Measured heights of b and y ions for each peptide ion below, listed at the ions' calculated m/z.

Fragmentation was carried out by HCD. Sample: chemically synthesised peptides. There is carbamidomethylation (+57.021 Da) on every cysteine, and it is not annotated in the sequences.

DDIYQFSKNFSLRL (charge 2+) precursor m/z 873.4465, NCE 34
344.1452: 100 = b3+; 1111.6259: 93 = y9+; 964.5574: 82 = y8+
1239.6844: 45 = y10+; 749.4304: 44 = y6+; 231.0612: 33 = b2+
701.8775: 30 = y11++; 877.5254: 25 = y7+; 1402.7478: 21 = y11+
507.2086: 21 = b4+; 635.3875: 20 = y5+; 488.3191: 19 = y4+
758.4196: 11 = y12++; 288.2030: 10 = y2+; 620.3458: 9 = y10++
556.3166: 9 = y9++; 401.2871: 7 = y3+; 635.2672: 6 = b5+
815.9330: 4 = y13++; 782.3356: 3 = b6+; 482.7823: 3 = y8++
807.8992: 3 = b13++; 439.2664: 2 = y7++; 132.1019: 1 = y1+

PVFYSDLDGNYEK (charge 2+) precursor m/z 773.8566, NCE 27
197.1284: 100 = b2+; 1350.5848: 98 = y11+; 1040.4531: 63 = y9+
1203.5165: 57 = y10+; 344.1969: 51 = b3+; 610.2831: 29 = y5+
953.4211: 21 = y8+; 838.3941: 19 = y7+; 725.3101: 17 = y6+
507.2602: 13 = b4+; 1449.6532: 10 = y12+; 709.3192: 8 = b6+
937.4302: 7 = b8+; 439.2187: 6 = y3+; 276.1554: 5 = y2+
147.1128: 5 = y1+; 594.2922: 5 = b5+; 675.7961: 5 = y11++
822.4033: 3 = b7+; 1108.4945: 3 = b10+; 553.2617: 3 = y4+
602.2618: 2 = y10++; 1400.6005: 2 = b12+; 1271.5579: 1 = b11+
994.4517: 1 = b9+

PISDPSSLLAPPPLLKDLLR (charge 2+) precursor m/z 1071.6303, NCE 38
1161.7354: 100 = y10+; 413.2031: 42 = b4+; 1232.7725: 31 = y11+
401.2871: 30 = y3+; 175.1190: 26 = y1+; 211.1441: 25 = b2+
1345.8566: 22 = y12+; 1064.6826: 15 = y9+; 298.1761: 10 = b3+
684.3199: 7 = b7+; 797.4039: 7 = b8+; 1730.0575: 7 = y16+
967.6299: 6 = y8+; 1458.9407: 6 = y13+; 644.4090: 4 = y5+
1545.9727: 4 = y14+; 516.3140: 4 = y4+

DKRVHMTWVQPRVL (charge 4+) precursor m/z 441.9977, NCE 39
484.3242: 100 = y4+; 132.1019: 29 = y1+; 527.7662: 14 = b8++
434.7265: 13 = b7++; 612.3828: 13 = y5+; 384.2027: 9 = b6++
636.3576: 6 = b5+; 387.2714: 5 = y3+; 767.3981: 4 = b6+
242.6657: 3 = y4++; 868.4458: 3 = b7+; 499.2987: 2 = b4+
400.2303: 2 = b3+; 244.1292: 2 = b2+; 318.6824: 2 = b5++

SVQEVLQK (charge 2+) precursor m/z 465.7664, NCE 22
744.4250: 100 = y6+; 187.1077: 45 = b2+; 372.7162: 45 = y6++
616.3665: 27 = y5+; 388.2554: 9 = y3+; 315.1663: 8 = b3+
147.1128: 7 = y1+; 487.3239: 7 = y4+; 275.1714: 7 = y2+
422.2504: 6 = y7++; 543.2773: 4 = b5+; 444.2089: 4 = b4+
656.3614: 3 = b6+; 784.4199: 2 = b7+

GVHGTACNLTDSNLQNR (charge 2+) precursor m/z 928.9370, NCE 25
850.8921: 100 = y15++; 1563.7180: 27 = y14+; 294.1561: 24 = b3+
731.3795: 21 = y6+; 1334.6117: 18 = y11+; 947.4541: 17 = y8+
1405.6488: 15 = y12+; 910.4200: 14 = b9+; 1126.4946: 12 = b11+
523.2623: 11 = b6+; 452.2252: 11 = b5+; 351.1775: 10 = b4+
1174.5811: 9 = y10+; 1506.6965: 7 = y13+; 846.4064: 7 = y7+
841.8812: 6 = b16++; 683.2930: 6 = b7+; 417.2205: 6 = y3+
1011.4677: 6 = b10+; 797.3359: 5 = b8+; 900.4263: 4 = y16++
530.3045: 4 = y4+; 782.3626: 4 = y14++; 1060.5382: 3 = y9+
1440.6536: 3 = b14+; 289.1619: 3 = y2+; 644.3475: 3 = y5+
1568.7122: 3 = b15+; 175.1190: 3 = y1+; 1213.5266: 2 = b12+
1327.5696: 1 = b13+; 1682.7551: 1 = b16+

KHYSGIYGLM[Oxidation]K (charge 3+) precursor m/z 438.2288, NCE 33
464.2537: 100 = y4+; 627.3171: 83 = y5+; 147.1128: 79 = y1+
407.2323: 55 = y3+; 573.2780: 47 = b5+; 294.1482: 44 = y2+
686.3621: 41 = b6+; 266.1612: 25 = b2+; 314.1622: 24 = y5++
429.2245: 20 = b3+; 287.1426: 9 = b5++; 516.2565: 8 = b4+

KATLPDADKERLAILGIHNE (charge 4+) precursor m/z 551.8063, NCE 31
597.6514: 100 = y16+++; 895.9734: 60 = y16++; 526.9581: 60 = y14+++
569.2678: 51 = y5+; 399.1623: 44 = y3+; 262.1034: 44 = y2+
626.3508: 41 = b6+; 414.2711: 38 = b4+; 692.7076: 36 = y19+++
696.9016: 36 = y12++; 682.3519: 35 = y6+; 697.3879: 29 = b7+
846.9858: 26 = b16++; 761.9330: 24 = b14++; 705.3910: 21 = b13++
635.3461: 20 = y17+++; 148.0604: 19 = y1+; 903.5278: 19 = b17++
464.9368: 19 = y12+++; 754.4150: 18 = y13++; 632.8541: 17 = y11++
669.0286: 17 = y18+++; 789.9335: 17 = y14++; 648.3740: 14 = b18+++
470.5964: 13 = b13+++; 508.2911: 13 = b14+++; 341.6796: 12 = y6++
200.1394: 10 = b2+; 503.2791: 9 = y13+++; 812.4149: 9 = b8+
795.4359: 7 = y7+; 686.3882: 6 = b19+++; 512.2463: 6 = y4+
568.3328: 5 = y10++; 545.9858: 5 = b15+++; 564.9929: 5 = b16+++
952.5154: 5 = y17++; 1392.7958: 5 = y12+; 409.2227: 3 = b11+++
301.1870: 3 = b3+; 602.6876: 2 = b17+++; 866.4730: 2 = y8+
446.9174: 1 = b12+++; 285.1375: 1 = y5++; 256.1656: 1 = b5++
490.2822: 1 = y9++; 313.6790: 1 = b6++; 398.2216: 1 = y7++

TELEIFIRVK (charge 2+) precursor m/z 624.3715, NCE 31
231.0975: 100 = b2+; 662.4348: 86 = y5+; 775.5189: 75 = y6+
904.5615: 74 = y7+; 1017.6455: 70 = y8+; 509.3264: 42 = y8++
473.2242: 32 = b4+; 344.1816: 29 = b3+; 515.3664: 20 = y4+
402.2823: 16 = y3+; 147.1128: 10 = y1+; 388.2631: 9 = y6++
573.8477: 7 = y9++; 452.7844: 6 = y7++; 586.3083: 6 = b5+
246.1812: 6 = y2+; 1002.5618: 6 = b8+; 1101.6302: 3 = b9+
733.3767: 3 = b6+; 501.7846: 1 = b8++

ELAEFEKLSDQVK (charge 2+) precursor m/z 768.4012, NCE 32
243.1339: 100 = b2+; 647.3379: 95 = y11++; 689.3828: 84 = y6+
1093.5887: 80 = y9+; 576.2988: 78 = y5+; 817.4778: 71 = y7+
147.1128: 70 = y1+; 946.5204: 66 = y8+; 314.1711: 48 = b3+
1293.6685: 47 = y11+; 246.1812: 39 = y2+; 374.2398: 38 = y3+
1222.6313: 37 = y10+; 547.2980: 36 = y9++; 611.8193: 35 = y10++
443.2137: 32 = b4+; 703.8799: 27 = y12++; 489.2667: 23 = y4+
1162.5626: 17 = b10+; 590.2820: 17 = b5+; 960.5037: 15 = b8+
719.3246: 12 = b6+; 1290.6212: 7 = b11+; 1047.5356: 6 = b9+
1389.6897: 5 = b12+; 847.4196: 5 = b7+; 409.2425: 5 = y7++
473.7638: 4 = y8++; 645.8143: 3 = b11++; 581.7850: 2 = b10++
1406.7526: 1 = y12+

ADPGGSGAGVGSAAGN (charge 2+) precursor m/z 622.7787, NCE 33
133.0608: 100 = y1+; 190.0822: 87 = y2+; 261.1194: 40 = y3+
769.3475: 37 = b10+; 476.2100: 29 = y6+; 613.2576: 27 = b8+
670.2791: 19 = b9+; 984.4381: 13 = b13+; 332.1565: 13 = y4+
632.2998: 13 = y8+; 485.1991: 12 = b6+; 1055.4752: 12 = b14+
187.0713: 11 = b2+; 542.2205: 10 = b7+; 398.1670: 8 = b5+
826.3690: 8 = b11+; 913.4010: 8 = b12+; 419.1885: 7 = y5+
575.2784: 5 = y7+; 760.3584: 4 = y10+; 1112.4967: 4 = b15+
341.1456: 3 = b4+; 1058.4861: 3 = y14+; 703.3369: 2 = y9+
847.3904: 1 = y11+; 904.4119: 1 = y12+; 284.1241: 1 = b3+

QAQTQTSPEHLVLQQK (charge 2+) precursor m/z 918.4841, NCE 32
1091.6207: 100 = y9+; 516.3140: 93 = y4+; 1178.6528: 68 = y10+
1279.7004: 55 = y11+; 854.4548: 50 = y15++; 1508.8068: 48 = y13+
328.1616: 36 = b3+; 615.3824: 34 = y5+; 200.1030: 33 = b2+
275.1714: 29 = y2+; 865.5254: 29 = y7+; 403.2299: 25 = y3+
1407.7590: 24 = y12+; 728.4665: 22 = y6+; 754.9070: 17 = y13++
1221.5858: 16 = b11+; 147.1128: 9 = y1+